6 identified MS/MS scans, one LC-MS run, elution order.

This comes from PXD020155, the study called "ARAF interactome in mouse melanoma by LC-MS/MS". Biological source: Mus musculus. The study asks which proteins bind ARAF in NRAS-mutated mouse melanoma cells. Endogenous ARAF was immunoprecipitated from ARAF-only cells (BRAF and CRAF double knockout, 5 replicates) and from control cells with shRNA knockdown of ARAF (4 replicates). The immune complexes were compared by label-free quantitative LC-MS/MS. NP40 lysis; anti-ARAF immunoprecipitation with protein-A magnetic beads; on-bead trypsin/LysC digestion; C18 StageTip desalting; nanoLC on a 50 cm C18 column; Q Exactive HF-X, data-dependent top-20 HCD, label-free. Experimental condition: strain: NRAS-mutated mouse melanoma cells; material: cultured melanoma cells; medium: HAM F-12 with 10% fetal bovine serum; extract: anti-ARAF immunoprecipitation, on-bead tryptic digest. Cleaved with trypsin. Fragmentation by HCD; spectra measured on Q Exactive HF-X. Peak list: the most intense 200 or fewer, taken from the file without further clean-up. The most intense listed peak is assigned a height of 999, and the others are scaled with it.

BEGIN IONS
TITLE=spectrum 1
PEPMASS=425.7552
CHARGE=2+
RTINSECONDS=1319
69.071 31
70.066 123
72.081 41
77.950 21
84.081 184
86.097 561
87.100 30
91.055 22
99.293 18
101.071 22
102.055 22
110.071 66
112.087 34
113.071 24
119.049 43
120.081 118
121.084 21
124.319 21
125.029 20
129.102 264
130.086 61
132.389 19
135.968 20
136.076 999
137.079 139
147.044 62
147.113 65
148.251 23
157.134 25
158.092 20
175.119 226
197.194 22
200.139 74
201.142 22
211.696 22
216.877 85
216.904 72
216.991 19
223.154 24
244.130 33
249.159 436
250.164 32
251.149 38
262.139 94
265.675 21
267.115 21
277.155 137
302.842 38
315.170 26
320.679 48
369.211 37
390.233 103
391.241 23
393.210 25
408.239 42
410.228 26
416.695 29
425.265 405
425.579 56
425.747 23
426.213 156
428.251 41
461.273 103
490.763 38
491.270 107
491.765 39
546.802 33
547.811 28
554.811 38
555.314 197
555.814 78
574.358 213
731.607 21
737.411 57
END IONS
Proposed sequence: IYLAKDK
Est. probability: 0.99
Chemical formula: C40H67N9O11
Ion assignments: imm(K-NH3) 84.081 | imm(L/I) 86.097 | imm(L/I) iso1 87.100 | y1-H2O 129.102 | y1-NH3 130.086 | imm(Y) 136.076 | imm(Y) iso1 137.079 | y1 147.113 | int. AK 200.139 | int. AK iso1 201.142 | y2-H2O 244.130 | a2 249.159 | a2 iso1 250.164 | y2 262.139 | b2 277.155 | y6 2+ 369.211 | b3 390.233 | int. LAKD 428.251 | b4 461.273 | y5 574.358 | y6 737.411

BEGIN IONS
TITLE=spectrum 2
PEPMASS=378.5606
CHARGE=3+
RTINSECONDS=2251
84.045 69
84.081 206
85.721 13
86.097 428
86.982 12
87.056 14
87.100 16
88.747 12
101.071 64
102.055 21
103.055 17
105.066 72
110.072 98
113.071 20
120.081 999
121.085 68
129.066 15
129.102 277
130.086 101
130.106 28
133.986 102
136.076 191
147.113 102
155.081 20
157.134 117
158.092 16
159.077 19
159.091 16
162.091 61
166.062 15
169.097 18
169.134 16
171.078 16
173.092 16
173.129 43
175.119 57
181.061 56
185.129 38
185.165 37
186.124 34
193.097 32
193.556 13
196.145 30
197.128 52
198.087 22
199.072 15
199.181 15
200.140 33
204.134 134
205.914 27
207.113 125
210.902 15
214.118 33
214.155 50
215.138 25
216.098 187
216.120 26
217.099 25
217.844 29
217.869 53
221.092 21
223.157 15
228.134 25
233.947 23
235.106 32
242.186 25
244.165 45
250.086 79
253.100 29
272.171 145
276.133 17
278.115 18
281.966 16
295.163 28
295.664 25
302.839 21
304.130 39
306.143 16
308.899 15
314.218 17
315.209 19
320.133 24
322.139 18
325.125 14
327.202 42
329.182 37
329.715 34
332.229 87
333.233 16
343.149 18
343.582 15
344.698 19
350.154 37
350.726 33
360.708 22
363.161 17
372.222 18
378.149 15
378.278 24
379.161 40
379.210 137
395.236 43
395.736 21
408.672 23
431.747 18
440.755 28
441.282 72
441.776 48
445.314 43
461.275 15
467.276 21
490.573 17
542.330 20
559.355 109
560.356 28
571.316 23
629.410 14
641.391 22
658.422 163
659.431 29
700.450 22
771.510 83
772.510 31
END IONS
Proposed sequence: FSQIVNLKGK
Est. probability: 0.99
Chemical formula: C52H88N14O14
Ion assignments: imm(Q-NH3) 84.045 | imm(K-NH3) 84.081 | imm(L/I) 86.097 | imm(N) 87.056 | imm(L/I) iso1 87.100 | imm(Q) 101.071 | imm(F) 120.081 | imm(F) iso1 121.085 | y1-H2O 129.102 | y1-NH3 130.086 | y1-H2O iso1 130.106 | y1 147.113 | y2-H2O 186.124 | int. SQ-H2O 198.087 | int. NL-CO 200.140 | y2 204.134 | a2 207.113 | int. VN 214.118 | int. SQ 216.098 | int. SQ iso1 217.099 | y4 2+ 223.157 | int. NL 228.134 | b2 235.106 | int. LK 242.186 | y3-H2O 314.218 | int. IVN 327.202 | int. SQI 329.182 | y6 2+ 329.715 | y3 332.229 | y3 iso1 333.233 | b3 363.161 | y8-NH3 2+ 441.776 | y4 445.314 | y5-NH3 542.330 | y5 559.355 | y5 iso1 560.356 | y6-NH3 641.391 | y6 658.422 | y6 iso1 659.431 | y7 771.510 | y7 iso1 772.510

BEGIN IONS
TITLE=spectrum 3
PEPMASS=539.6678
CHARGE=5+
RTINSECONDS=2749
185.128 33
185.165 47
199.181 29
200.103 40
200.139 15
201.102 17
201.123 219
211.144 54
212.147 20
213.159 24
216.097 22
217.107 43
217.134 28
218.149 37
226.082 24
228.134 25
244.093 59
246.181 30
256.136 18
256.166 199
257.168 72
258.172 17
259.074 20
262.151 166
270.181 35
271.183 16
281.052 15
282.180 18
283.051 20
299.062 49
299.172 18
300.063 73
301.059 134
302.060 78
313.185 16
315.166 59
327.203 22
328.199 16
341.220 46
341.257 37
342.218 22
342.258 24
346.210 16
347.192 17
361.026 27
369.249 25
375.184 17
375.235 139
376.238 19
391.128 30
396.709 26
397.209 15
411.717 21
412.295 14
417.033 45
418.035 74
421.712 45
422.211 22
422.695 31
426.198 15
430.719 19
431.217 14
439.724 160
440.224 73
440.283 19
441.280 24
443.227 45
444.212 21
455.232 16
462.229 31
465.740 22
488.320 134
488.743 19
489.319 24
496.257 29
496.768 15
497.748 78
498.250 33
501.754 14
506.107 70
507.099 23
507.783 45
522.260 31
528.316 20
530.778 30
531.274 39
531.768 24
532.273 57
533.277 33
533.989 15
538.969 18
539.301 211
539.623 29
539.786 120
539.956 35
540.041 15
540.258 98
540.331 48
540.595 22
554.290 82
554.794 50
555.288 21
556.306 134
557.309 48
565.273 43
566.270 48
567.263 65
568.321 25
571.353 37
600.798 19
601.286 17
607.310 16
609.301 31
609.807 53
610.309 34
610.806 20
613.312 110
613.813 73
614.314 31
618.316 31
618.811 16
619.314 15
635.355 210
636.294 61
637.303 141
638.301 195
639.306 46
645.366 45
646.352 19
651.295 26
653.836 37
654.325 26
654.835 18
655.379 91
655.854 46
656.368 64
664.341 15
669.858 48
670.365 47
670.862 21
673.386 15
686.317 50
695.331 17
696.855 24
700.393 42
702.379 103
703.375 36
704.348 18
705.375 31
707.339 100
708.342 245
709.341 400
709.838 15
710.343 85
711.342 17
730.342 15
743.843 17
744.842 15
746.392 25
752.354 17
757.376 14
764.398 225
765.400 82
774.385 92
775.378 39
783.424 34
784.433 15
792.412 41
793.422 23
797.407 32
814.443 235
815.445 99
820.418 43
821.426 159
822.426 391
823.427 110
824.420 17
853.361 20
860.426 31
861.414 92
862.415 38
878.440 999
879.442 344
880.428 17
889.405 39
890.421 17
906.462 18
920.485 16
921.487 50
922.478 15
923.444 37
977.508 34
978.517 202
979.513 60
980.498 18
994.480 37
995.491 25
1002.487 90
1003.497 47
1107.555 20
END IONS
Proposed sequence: KENALVQM[+15.9949]ADGSQAQLAMSHLNGHK
Est. probability: 0.99
Chemical formula: C111H184N36O38S2
Ion assignments: y7 2+ 396.709 | y7 2+ iso1 397.209 | b4-NH3 426.198 | b4 443.227 | y4 455.232 | y8 2+ 462.229 | b8 2+ 465.740 | y9-H2O 2+ 488.743 | y9 2+ 497.748 | y9 2+ iso1 498.250 | a5 528.316 | y10 2+ 554.290 | y10 2+ iso1 554.794 | b5 556.306 | b5 iso1 557.309 | y16 3+ 565.273 | y5 568.321 | y11-NH3 2+ 609.807 | y11-NH3 2+ iso1 610.309 | y11-NH3 2+ iso2 610.806 | y11 2+ 618.316 | y12 2+ 653.836 | b6 655.379 | b13-NH3 2+ 686.317 | y6 705.375 | y13-NH3 2+ 709.341 | y13-NH3 2+ iso1 709.838 | b14 2+ 730.342 | y7-H2O 774.385 | y7-NH3 775.378 | b7 783.424 | b7 iso1 784.433 | y7 792.412 | y7 iso1 793.422 | y8 923.444 | y9 994.480 | y9 iso1 995.491 | y10 1107.555
Probable second peptide in the scan: SINEM[+15.9949]LLSR (2+), giving b2 201.123 | y2 262.151 | b3 315.166 | y3 375.235 | y4 488.320 | y5 635.355 | y6 764.398 | y7 878.440

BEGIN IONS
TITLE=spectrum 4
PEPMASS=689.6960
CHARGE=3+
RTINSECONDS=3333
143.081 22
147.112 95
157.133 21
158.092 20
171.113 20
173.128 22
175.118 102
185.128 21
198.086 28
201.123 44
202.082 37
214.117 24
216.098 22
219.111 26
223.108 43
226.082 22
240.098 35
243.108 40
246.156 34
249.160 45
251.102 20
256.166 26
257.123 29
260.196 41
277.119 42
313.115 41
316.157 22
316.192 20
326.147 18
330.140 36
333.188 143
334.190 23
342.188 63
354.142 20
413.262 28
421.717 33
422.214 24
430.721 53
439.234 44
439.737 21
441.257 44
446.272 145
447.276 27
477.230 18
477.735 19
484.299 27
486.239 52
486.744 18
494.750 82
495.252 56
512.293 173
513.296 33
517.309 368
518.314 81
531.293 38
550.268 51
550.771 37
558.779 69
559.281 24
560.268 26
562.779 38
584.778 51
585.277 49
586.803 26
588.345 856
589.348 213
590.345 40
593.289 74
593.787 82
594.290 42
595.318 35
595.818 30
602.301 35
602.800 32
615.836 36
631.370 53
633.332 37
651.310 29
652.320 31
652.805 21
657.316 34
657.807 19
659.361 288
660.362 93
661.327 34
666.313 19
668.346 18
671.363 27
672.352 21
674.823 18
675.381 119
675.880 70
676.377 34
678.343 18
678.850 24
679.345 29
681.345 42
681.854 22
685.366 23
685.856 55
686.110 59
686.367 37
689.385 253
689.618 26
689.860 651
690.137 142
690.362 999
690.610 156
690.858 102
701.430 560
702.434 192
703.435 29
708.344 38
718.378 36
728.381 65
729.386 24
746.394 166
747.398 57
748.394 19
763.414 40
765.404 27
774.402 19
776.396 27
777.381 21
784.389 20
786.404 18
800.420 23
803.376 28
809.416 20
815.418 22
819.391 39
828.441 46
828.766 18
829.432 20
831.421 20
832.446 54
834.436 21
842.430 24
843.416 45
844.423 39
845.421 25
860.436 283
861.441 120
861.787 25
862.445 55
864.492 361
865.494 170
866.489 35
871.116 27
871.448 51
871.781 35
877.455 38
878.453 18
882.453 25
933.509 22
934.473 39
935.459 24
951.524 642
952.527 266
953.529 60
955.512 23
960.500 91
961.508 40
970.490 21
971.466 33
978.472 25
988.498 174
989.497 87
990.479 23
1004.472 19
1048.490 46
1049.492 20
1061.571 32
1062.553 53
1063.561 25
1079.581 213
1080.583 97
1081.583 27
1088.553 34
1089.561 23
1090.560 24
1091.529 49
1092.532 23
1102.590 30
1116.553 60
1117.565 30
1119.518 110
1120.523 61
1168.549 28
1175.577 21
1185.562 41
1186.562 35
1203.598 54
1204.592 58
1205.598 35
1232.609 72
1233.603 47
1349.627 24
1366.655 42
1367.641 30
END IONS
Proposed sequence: GAGRVAFSNQQSYIAAISAR
Est. probability: 0.99
Chemical formula: C89H143N29O28
Ion assignments: int. AA 143.081 | int. IA-CO 157.133 | a3 158.092 | int. VA 171.113 | int. IS-CO 173.128 | y1 175.118 | int. IA 185.128 | int. QS-H2O 198.086 | int. IS 201.123 | int. SN 202.082 | int. QS 216.098 | int. AF 219.111 | int. SY-CO 223.108 | int. NQ 243.108 | y2 246.156 | int. SY 251.102 | int. IAA 256.166 | int. QQ 257.123 | int. SNQ 330.140 | y3 333.188 | y3 iso1 334.190 | b4 342.188 | a5 413.262 | b9-H2O 2+ 421.717 | b9 2+ 430.721 | b5 441.257 | y4 446.272 | y4 iso1 447.276 | a6 484.299 | b10-NH3 2+ 486.239 | b10-NH3 2+ iso1 486.744 | b10 2+ 494.750 | b10 2+ iso1 495.252 | b6 512.293 | b6 iso1 513.296 | y5 517.309 | y5 iso1 518.314 | y10-H2O 2+ 531.293 | b11-NH3 2+ 550.268 | b11-NH3 2+ iso1 550.771 | b11 2+ 558.779 | b11 2+ iso1 559.281 | y6 588.345 | y6 iso1 589.348 | b12-H2O 2+ 593.289 | b12-NH3 2+ 593.787 | b12-NH3 2+ iso1 594.290 | y11-H2O 2+ 595.318 | y11-H2O 2+ iso1 595.818 | b12 2+ 602.301 | b12 2+ iso1 602.800 | a7 631.370 | b7 659.361 | b7 iso1 660.362 | b13-H2O 2+ 674.823 | y7 701.430 | y7 iso1 702.434 | y7 iso2 703.435 | b8-H2O 728.381 | b8-H2O iso1 729.386 | b8 746.394 | b8 iso1 747.398 | a9 832.446 | b9-H2O 842.430 | b9-NH3 843.416 | b9-NH3 iso1 844.423 | b9-NH3 iso2 845.421 | b9 860.436 | b9 iso1 861.441 | b9 iso2 862.445 | y8 864.492 | y8 iso1 865.494 | y9-H2O 933.509 | y9 951.524 | y9 iso1 952.527 | y9 iso2 953.529 | a10 960.500 | a10 iso1 961.508 | b10-H2O 970.490 | b10-NH3 971.466 | b10 988.498 | b10 iso1 989.497 | y10-H2O 1061.571 | y10-NH3 1062.553 | y10-NH3 iso1 1063.561 | y10 1079.581 | y10 iso1 1080.583 | y10 iso2 1081.583 | a11 1088.553 | a11 iso1 1089.561 | a11 iso2 1090.560 | b11 1116.553 | b11 iso1 1117.565 | b13-NH3 1349.627 | b13 1366.655

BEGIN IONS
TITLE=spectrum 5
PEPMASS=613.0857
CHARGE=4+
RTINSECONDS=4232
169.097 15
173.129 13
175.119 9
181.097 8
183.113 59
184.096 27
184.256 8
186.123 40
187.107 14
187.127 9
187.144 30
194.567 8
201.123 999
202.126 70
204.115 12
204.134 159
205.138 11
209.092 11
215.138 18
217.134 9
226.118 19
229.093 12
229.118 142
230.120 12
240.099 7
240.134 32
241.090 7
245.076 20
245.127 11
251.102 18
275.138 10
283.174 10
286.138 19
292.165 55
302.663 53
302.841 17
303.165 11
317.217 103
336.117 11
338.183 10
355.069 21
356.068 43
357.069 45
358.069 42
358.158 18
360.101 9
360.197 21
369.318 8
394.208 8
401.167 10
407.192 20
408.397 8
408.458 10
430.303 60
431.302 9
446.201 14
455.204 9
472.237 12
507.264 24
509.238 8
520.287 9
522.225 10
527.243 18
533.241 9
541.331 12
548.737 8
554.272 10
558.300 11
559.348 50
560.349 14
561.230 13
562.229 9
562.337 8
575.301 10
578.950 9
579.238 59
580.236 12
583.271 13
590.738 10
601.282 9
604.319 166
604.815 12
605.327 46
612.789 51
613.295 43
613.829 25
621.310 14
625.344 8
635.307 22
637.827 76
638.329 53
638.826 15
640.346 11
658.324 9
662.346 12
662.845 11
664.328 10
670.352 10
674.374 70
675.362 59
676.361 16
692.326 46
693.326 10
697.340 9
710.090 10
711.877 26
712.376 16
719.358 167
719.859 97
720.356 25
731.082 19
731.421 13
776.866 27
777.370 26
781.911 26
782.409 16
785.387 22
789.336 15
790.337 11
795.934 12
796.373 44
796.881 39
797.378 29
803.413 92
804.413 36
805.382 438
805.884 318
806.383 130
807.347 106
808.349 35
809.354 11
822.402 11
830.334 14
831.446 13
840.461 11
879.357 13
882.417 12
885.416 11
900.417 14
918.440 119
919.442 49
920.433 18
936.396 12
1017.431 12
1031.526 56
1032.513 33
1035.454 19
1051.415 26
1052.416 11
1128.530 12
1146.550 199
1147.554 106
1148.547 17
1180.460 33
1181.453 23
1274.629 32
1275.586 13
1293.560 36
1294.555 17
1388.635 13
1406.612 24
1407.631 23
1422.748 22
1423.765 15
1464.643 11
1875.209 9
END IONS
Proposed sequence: LEFLHKTPVEEVPAAIAPFQGR
Est. probability: 0.90
Chemical formula: C114H177N29O31
Ion assignments: y1 175.119 | a2 215.138 | y5 2+ 302.663 | y5 2+ iso1 303.165 | y6 2+ 338.183 | y3 360.197 | y4 507.264 | y5 604.319 | y5 iso1 605.327 | b5 640.346 | y6-NH3 658.324 | b11 2+ 662.346 | b11 2+ iso1 662.845 | y6 675.362 | y6 iso1 676.361 | b12 2+ 711.877 | b12 2+ iso1 712.376 | y15-H2O 2+ 781.911 | y15-H2O 2+ iso1 782.409 | b14 2+ 795.934 | b15 2+ 831.446 | b12 1422.748

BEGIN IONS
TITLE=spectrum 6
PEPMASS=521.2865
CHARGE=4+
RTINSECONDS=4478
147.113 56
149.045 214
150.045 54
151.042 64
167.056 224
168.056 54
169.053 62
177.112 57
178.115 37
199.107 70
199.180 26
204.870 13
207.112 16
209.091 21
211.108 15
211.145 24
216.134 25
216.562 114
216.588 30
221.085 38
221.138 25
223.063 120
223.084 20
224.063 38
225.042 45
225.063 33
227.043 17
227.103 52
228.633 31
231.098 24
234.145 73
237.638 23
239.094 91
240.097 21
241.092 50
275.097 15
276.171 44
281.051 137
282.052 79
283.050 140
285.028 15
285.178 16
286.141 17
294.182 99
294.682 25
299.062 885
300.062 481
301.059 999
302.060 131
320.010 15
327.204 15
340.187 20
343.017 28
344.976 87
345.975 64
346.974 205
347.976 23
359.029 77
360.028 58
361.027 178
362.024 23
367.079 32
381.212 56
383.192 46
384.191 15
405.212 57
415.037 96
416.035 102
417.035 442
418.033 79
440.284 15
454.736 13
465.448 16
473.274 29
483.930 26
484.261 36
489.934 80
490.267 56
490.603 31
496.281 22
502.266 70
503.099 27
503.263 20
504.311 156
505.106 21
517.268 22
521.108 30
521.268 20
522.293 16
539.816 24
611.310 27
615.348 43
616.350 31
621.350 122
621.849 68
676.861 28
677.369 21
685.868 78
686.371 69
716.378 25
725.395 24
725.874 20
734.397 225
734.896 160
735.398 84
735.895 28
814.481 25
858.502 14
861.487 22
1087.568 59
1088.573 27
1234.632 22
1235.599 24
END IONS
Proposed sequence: FKEPLPEYVRLVTEFSK
Est. probability: 0.99
Chemical formula: C99H152N22O27
Ion assignments: y1 147.113 | y2-H2O 216.134 | y2 234.145 | b2 276.171 | y3 381.212 | b3 405.212 | b4-H2O 484.261 | y12 3+ 489.934 | y12 3+ iso1 490.267 | y12 3+ iso2 490.603 | b4 502.266 | y9 2+ 539.816 | b5 615.348 | b5 iso1 616.350 | y10 2+ 621.350 | y10 2+ iso1 621.849 | y11-H2O 2+ 676.861 | y11-H2O 2+ iso1 677.369 | y11 2+ 685.868 | y11 2+ iso1 686.371 | y12-H2O 2+ 725.395 | y12-NH3 2+ 725.874 | y12 2+ 734.397 | y12 2+ iso1 734.896 | y12 2+ iso2 735.398 | y12 2+ iso3 735.895